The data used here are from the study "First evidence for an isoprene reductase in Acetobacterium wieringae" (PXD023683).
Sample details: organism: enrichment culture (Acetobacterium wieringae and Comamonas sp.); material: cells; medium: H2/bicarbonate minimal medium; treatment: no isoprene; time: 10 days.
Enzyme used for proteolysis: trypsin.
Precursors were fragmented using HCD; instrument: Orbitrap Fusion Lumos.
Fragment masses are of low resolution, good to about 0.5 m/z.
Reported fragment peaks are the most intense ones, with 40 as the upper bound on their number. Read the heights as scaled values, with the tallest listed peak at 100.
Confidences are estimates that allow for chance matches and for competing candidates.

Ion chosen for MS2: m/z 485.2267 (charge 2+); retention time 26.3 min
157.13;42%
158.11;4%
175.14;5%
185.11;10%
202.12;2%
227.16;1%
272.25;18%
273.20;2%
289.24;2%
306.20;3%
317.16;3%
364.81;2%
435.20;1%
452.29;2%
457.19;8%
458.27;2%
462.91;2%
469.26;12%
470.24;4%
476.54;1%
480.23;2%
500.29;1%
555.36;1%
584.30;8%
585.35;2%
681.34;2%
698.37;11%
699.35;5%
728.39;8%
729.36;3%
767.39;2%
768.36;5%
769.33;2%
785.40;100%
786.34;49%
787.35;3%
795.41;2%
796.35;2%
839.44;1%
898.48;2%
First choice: AISNDYMR - 0.99
Mods: none | Precursor error: +0.3 ppm | Observed mass: 968.439 Da | Residues the ladder does not order: A1-I2
Fragment assignments: 175.14: y1, 306.20: y2, 469.26: y3, 584.30: y4, 698.37: y5, 785.40: y6, 185.11: b2, 272.25: b3, 795.41: b7, 452.29: y3-NH3, 768.36: y6-NH3, 157.13: a2, 470.24: y3 isotope, 585.35: y4 isotope, 699.35: y5 isotope, 769.33: y6-NH3 isotope, 786.34: y6 isotope